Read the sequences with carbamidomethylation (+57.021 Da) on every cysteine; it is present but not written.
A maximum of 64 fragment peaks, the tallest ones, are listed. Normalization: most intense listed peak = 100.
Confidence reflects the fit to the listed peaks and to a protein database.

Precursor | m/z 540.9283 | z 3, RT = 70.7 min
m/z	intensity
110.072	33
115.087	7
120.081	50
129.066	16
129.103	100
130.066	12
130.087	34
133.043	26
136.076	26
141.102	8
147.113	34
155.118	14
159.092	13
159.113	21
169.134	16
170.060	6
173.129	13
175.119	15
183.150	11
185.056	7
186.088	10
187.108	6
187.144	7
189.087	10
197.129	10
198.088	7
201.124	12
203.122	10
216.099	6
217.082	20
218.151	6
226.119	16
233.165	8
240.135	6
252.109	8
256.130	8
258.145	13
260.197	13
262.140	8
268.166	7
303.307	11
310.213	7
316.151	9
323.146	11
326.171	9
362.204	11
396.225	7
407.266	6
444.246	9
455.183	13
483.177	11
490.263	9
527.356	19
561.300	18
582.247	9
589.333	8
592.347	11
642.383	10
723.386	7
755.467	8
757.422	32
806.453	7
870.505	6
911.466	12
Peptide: GACANHVSTMANFLK
P(correct): 99%
Molecular formula: C68H109N21O21S2
Mass error: +5.1 ppm
Matched intensity: 40%
Cleavages seen: 7 of 14
Source protein: Drebrin-like protein (Dbnl, Q62418)
Residues: 95-109
Species: Mus musculus
Residues whose order the peaks leave open: G1-A2, C3-V7, S8-T9, A11-N12
Peak identities:
y1	147.11
y2	260.20
y3	407.27
y5	592.35
y6	723.39
y8	911.47
b2	129.07
y1-H2O	129.10
y1-NH3	130.09
int(ANH)	323.15
int(CANH)	483.18
imm. H	110.07
imm. F	120.08
imm. C(cam)	133.04

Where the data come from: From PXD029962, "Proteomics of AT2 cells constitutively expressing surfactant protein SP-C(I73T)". Species: Mus musculus. Sample details: strain: C57BL/6J; material: isolated lung alveolar type 2 cells; genotype: wild type (WT/CreERT). Digestion enzyme: trypsin. Mass spectrometer Q Exactive HF, fragmentation HCD.